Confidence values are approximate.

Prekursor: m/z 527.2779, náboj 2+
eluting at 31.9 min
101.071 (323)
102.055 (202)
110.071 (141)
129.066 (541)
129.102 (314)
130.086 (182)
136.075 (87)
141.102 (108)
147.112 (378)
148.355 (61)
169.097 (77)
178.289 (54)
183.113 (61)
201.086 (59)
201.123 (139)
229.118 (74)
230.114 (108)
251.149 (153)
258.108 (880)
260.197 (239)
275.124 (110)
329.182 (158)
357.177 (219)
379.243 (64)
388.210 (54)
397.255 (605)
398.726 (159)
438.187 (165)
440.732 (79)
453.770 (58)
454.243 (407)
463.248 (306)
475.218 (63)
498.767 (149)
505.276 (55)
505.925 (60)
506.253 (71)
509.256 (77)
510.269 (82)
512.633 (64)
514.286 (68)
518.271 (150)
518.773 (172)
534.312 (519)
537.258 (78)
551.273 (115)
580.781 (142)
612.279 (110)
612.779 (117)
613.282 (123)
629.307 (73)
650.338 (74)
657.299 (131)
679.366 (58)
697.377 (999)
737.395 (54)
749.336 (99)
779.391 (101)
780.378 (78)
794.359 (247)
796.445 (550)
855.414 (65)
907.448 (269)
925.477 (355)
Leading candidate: GAEVYHHLK
Confidence in the match: 0.99
Elemental formula: C48H72N14O13
Protein match: Beta-enolase (Eno3, P21550)
Taxon: Mus musculus
Precursor neutral mass: 1052.541 Da
Termini: one end was not made by the enzyme
Order not shown by the fragments: none
Peak identities: 101.071 -> a2, 102.055 -> immonium E, 110.071 -> immonium H, 129.066 -> b2, 129.102 -> y1-H2O, 130.086 -> y1-NH3, 136.075 -> immonium Y, 147.112 -> y1, 201.086 -> int(AE), 201.123 -> int(EV-CO), 229.118 -> int(EV), 230.114 -> a3, 251.149 -> int(HL), 258.108 -> b3, 260.197 -> y2, 275.124 -> int(HH), 329.182 -> a4, 357.177 -> b4, 379.243 -> y3-H2O, 388.210 -> int(HHL), 397.255 -> y3, 398.726 -> y6 2+, 438.187 -> int(YHH), 454.243 -> y7-H2O 2+, 463.248 -> y7 2+, 498.767 -> y8 2+, 518.271 -> precursor-H2O 2+, 518.773 -> precursor-H2O 2+ iso1, 534.312 -> y4, 537.258 -> int(VYHH), 551.273 -> int(YHHL), 629.307 -> a6, 657.299 -> b6, 697.377 -> y5, 794.359 -> b7, 796.445 -> y6, 907.448 -> b8

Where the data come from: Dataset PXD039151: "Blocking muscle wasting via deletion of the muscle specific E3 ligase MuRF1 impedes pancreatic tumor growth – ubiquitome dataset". Species sampled: Mus musculus. Conditions of this sample: material: tibialis anterior muscle (pooled); extract: diGly (K-ε-GG) ubiquitin remnant peptide enrichment. The protein sample was treated with trypsin for digestion. For these measurements the instrument was Orbitrap Fusion Lumos and fragmentation was done by HCD.